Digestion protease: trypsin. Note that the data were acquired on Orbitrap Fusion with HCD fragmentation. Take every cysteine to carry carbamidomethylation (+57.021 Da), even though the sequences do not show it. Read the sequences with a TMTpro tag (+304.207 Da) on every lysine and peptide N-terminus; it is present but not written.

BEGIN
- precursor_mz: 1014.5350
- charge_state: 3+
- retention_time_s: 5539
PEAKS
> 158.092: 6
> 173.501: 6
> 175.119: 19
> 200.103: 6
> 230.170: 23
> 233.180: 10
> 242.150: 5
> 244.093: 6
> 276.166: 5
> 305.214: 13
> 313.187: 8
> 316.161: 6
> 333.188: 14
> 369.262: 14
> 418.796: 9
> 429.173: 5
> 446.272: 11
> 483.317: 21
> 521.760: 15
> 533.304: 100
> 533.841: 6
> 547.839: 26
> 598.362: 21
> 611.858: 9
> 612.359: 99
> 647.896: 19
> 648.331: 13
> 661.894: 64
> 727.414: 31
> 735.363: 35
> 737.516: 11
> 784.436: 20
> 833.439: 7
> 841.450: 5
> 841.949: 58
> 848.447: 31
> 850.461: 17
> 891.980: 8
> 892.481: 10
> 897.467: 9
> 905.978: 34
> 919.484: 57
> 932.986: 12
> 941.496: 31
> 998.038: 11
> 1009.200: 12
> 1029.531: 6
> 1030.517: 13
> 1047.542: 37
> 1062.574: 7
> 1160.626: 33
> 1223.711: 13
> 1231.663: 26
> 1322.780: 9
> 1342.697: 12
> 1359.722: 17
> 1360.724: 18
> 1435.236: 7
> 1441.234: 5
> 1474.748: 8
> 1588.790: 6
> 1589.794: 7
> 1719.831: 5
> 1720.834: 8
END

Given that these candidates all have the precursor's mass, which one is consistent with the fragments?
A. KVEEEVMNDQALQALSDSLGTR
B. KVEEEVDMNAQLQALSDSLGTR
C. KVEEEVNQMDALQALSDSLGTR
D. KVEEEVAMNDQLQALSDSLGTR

A

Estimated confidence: 0.99
Marked peaks: 158.092 = y1-NH3 | 175.119 = y1 | 200.103 = int(QA) | 242.150 = int(LQ) | 244.093 = int(DQ) | 276.166 = y2 | 305.214 = intact tag | 313.187 = int(QAL) | 316.161 = y3-NH3 | 333.188 = y3 | 369.262 = b1++ | 418.796 = b2++ | 429.173 = int(NDQA) | 446.272 = y4 | 483.317 = b3++ | 533.304 = y5 | 547.839 = b4++ | 612.359 = b5++ | 648.331 = y6 | 661.894 = b6++ | 727.414 = b7++ | 735.363 = y7 | 737.516 = b1 | 784.436 = b8++ | 833.439 = b9-NH3++ | 841.949 = b9++ | 848.447 = y8 | 897.467 = b10-NH3++ | 905.978 = b10++ | 919.484 = y9 | 932.986 = b11-NH3++ | 941.496 = b11++ | 998.038 = b12++ | 1029.531 = y10-H2O | 1030.517 = y10-NH3 | 1047.542 = y10 | 1160.626 = y11 | 1223.711 = b5 | 1231.663 = y12 | 1322.780 = b6 | 1342.697 = y13-NH3 | 1359.722 = y13 | 1360.724 = y13 isotope | 1474.748 = y14 | 1588.790 = y15 | 1589.794 = y15 isotope | 1719.831 = y16 | 1720.834 = y16 isotope